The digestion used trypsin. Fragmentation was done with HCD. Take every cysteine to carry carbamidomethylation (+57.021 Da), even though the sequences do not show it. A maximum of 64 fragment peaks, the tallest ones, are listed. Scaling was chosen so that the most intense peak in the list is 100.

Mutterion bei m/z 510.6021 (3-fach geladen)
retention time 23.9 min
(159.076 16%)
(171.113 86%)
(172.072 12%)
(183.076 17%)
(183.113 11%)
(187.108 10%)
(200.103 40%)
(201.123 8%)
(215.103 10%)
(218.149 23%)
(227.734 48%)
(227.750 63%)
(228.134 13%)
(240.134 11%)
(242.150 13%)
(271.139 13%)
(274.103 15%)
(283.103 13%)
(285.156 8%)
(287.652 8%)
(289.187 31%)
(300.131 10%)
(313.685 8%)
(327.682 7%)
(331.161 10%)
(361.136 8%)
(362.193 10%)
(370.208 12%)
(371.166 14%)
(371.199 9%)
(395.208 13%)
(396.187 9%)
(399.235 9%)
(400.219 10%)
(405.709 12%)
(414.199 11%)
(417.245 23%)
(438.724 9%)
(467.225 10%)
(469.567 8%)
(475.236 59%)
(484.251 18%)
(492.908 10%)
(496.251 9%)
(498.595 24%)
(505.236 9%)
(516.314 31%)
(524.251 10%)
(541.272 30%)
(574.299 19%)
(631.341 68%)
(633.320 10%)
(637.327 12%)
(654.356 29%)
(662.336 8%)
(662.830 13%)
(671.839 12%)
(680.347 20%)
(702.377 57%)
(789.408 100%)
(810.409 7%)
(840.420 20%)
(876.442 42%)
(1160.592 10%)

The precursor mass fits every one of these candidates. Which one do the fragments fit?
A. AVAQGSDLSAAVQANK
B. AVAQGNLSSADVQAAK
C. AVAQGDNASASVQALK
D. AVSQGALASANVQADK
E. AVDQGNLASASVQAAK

B. Matches among the b and y ions: 5 for A, 17 for B, 5 for C, 2 for D and 7 for E.

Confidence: confident
Matched peaks:
  159.076 int. SA
  171.113 b2
  172.072 int. GN
  187.108 int. DV-CO
  200.103 int. AQ
  201.123 y2-NH3
  215.103 int. DV
  218.149 y2
  228.134 int. NL
  242.150 b3
  271.139 int. QAA
  274.103 int. SAD
  285.156 int. GNL
  289.187 y3
  300.131 int. QGN
  361.136 int. SSAD
  370.208 b4
  371.166 int. AQGN
  395.208 y8++
  399.235 y4-H2O
  400.219 y4-NH3
  414.199 int. ADVQ
  417.245 y4
  438.724 y9++
  516.314 y5
  524.251 b6-NH3
  541.272 b6
  631.341 y6
  637.327 b7-NH3
  654.356 b7
  671.839 y14-NH3++
  680.347 y14++
  702.377 y7
  789.408 y8
  810.409 b9-H2O
  876.442 y9
  1160.592 y12